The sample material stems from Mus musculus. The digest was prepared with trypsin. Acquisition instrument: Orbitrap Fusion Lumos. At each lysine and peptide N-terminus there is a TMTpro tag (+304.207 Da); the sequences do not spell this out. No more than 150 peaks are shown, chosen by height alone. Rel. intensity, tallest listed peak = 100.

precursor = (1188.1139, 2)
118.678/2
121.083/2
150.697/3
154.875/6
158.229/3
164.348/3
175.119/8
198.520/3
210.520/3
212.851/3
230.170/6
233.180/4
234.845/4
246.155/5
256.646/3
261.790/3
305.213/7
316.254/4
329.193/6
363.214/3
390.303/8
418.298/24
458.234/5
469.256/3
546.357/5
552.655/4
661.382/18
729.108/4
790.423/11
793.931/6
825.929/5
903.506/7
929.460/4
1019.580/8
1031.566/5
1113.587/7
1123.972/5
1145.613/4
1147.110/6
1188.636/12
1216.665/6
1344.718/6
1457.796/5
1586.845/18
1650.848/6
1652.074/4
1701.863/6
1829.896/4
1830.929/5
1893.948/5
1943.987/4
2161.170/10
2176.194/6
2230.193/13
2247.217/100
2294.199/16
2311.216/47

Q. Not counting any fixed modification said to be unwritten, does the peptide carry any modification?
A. Yes, the peptide carries oxidation on M8 and oxidation on M12.

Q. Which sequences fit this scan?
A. LQDEIQNM[Oxidation]KEEM[Oxidation]AR (prob. 99%)

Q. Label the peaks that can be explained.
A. 175.119 y1 | 246.155 y2 | 305.213 tag ion | 329.193 y3-CH4SO | 390.303 a1 | 418.298 b1 | 458.234 y4-CH4SO | 546.357 b2 | 661.382 b3 | 790.423 b4 | 903.506 b5 | 1019.580 y6-CH4SO | 1031.566 b6 | 1145.613 b7 | 1650.848 y11-CH4SO

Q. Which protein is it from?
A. Vimentin (Vim, P20152), residues 365 to 378.